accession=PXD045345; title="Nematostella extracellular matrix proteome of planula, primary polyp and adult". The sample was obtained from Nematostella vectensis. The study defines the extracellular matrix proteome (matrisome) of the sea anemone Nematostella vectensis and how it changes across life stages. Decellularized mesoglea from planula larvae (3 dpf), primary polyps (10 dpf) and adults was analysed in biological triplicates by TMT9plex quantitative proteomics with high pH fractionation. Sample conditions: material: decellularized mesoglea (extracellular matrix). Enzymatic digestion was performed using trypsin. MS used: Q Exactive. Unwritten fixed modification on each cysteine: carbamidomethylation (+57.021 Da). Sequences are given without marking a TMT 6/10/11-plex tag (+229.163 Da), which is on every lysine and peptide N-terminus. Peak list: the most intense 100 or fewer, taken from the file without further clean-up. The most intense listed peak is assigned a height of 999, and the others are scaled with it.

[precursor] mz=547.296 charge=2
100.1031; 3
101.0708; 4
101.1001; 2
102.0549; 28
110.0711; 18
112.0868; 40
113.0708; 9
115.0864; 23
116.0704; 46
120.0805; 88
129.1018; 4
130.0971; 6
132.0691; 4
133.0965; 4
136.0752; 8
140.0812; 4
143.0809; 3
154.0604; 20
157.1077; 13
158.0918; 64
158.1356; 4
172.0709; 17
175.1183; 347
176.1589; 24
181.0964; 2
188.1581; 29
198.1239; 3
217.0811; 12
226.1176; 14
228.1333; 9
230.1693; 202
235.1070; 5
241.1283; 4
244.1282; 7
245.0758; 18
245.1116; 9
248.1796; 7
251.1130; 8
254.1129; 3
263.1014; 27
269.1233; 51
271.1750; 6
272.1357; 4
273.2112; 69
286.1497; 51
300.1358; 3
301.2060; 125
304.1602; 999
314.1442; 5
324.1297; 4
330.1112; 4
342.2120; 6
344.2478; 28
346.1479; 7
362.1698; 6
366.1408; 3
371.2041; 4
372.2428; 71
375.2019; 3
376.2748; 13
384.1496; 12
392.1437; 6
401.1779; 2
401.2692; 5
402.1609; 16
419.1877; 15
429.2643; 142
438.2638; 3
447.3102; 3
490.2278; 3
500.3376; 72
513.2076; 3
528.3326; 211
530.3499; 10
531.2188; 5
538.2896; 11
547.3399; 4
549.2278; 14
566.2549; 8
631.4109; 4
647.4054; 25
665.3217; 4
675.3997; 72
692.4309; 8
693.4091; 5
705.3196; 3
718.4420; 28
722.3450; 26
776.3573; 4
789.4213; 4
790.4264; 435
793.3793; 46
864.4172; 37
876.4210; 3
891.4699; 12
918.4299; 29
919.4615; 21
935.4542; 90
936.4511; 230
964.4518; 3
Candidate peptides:
1) AAGVFDER, probability 0.99
PTMs: only the fixed ones | Molecular formula: C45[13C]4H77N12[15N]O15 | Calculated monoisotopic mass: 1092.5767 Da | Share of listed intensity explained: 79% | Protein's organism: Nematostella vectensis | Neutral mass: 1092.577 Da | Order not shown by the fragments: none
Peak assignments: 175.1183: y1 | 304.1602: y2 | 419.1877: y3 | 566.2549: y4 | 665.3217: y5 | 722.3450: y6 | 793.3793: y7 | 301.2060: b1 | 372.2428: b2 | 429.2643: b3 | 528.3326: b4 | 675.3997: b5 | 790.4264: b6 | 919.4615: b7 | 157.1077: y1-H2O | 158.0918: y1-NH3 | 286.1497: y2-H2O | 401.1779: y3-H2O | 402.1609: y3-NH3 | 549.2278: y4-NH3 | 705.3196: y6-NH3 | 776.3573: y7-NH3 | 273.2112: a1 | 344.2478: a2 | 401.2692: a3 | 500.3376: a4 | 647.4054: a5 | 891.4699: a7 | 538.2896: precursor-H2O 2+ | 217.0811: int(DE-CO) | 228.1333: int(AGV) | 235.1070: int(FD-CO) | 245.0758: int(DE) | 263.1014: int(FD) | 362.1698: int(VFD) | 375.2019: int(AGVF) | 392.1437: int(FDE) | 102.0549: immonium E | 112.0868: immonium R-NH3 | 120.0805: immonium F | 230.1693: whole tag